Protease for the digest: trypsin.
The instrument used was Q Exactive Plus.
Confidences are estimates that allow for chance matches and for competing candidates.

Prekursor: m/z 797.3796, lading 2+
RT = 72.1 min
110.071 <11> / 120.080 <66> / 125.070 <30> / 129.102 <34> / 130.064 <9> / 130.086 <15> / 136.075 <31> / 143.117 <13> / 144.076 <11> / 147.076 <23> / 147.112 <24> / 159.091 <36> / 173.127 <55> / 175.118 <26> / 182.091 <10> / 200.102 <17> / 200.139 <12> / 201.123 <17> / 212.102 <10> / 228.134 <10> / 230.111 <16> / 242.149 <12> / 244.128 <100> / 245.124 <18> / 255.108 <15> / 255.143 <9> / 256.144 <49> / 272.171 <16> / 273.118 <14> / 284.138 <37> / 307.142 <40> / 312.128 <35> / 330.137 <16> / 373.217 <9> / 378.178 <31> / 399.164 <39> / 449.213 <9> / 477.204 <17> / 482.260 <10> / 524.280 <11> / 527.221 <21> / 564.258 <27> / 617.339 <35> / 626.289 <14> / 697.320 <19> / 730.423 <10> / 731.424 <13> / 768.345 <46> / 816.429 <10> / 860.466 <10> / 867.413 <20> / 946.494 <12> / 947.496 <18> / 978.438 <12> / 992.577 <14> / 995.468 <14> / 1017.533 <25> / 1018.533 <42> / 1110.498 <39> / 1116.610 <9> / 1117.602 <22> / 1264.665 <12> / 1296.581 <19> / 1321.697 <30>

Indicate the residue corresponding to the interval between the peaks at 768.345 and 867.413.
The gap equals 99.068 and corresponds to valine (V), which has a residue mass of 99.068.

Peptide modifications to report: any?
Modified: yes (carbamidomethylation on C12).

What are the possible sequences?
1) SLPWDQVGFWAC[+57.0215]K: 99%

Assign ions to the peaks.
mz,ion
147.112,y1
307.142,y2
378.178,y3
564.258,y4
768.345,y6
867.413,y7
995.468,y8
1110.498,y9
1296.581,y10
697.320,y11^2+
201.123,b2
129.102,y1-18
130.086,y1-17
978.438,y8-17
173.127,a2
399.164,int PWD
527.221,int PWDQ
626.289,int PWDQV
120.080,Imm-F
159.091,Imm-W

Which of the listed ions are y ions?
y1, y2, y3, y4, y6, y7, y8, y9, y10 and y11.

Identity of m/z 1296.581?
At m/z 1296.581 the ion is y10, which denotes the last 10 residues (WDQVGFWACK), charge 1+.